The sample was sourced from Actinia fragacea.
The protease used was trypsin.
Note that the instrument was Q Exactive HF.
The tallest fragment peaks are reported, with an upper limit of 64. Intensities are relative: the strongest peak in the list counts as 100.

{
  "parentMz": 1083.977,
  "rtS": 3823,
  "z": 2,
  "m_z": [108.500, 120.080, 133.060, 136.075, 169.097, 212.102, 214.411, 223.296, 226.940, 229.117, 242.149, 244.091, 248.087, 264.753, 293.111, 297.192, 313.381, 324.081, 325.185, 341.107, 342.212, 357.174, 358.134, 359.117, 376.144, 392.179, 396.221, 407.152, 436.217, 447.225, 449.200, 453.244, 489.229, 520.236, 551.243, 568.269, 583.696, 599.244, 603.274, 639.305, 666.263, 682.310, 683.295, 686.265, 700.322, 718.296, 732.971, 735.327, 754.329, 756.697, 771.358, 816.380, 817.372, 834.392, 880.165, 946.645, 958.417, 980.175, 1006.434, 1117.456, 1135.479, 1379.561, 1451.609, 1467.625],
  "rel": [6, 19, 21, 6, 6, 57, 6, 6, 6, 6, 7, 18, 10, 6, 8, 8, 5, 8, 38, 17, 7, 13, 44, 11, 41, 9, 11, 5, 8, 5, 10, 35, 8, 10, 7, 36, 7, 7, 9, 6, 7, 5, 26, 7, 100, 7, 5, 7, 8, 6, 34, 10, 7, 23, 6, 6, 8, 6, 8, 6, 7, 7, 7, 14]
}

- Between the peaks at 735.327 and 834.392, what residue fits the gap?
  Here the gap is 99.065, a match for valine (V) with its residue mass of 99.068.

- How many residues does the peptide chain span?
  Residue count: 21.

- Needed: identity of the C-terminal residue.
  N, that is, asparagine.

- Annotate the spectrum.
  y1 133.06
y2 248.09
y3 376.14
y4 489.23
y5 603.27
y6 700.32
y7 771.36
b4 449.20
b5 520.24
b7 735.33
b8 834.39
b10 1006.43
b11 1135.48
b15 1467.63
y3-18 358.13
y3-17 359.12
y6-18 682.31
y6-17 683.30
y7-17 754.33
y9-17 958.42
b7-17 718.30
b8-18 816.38
b8-17 817.37
b14-17 1379.56
internal AP 169.10
internal PN 212.10
internal ID 229.12
internal IQ 242.15
internal QD 244.09
internal PNI 325.19
internal IQD 357.17
internal APNI 396.22
internal PNIQ 453.24
internal PNIQD 568.27
imm. F 120.08
imm. Y 136.08

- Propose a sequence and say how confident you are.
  {"YGIDATNVGDEGGFAPNIQDN": "very high"}

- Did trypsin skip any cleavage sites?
  No site was missed.

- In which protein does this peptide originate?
  Enolase (LOC116297526, A0A6P8I1G4, Actinia tenebrosa), residues 246 to 266.

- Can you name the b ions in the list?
  b4, b5, b7, b8, b10, b11 and b15.

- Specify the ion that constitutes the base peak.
  That peak, m/z 700.322, is y6: the last 6 residues (PNIQDN), charge 1+.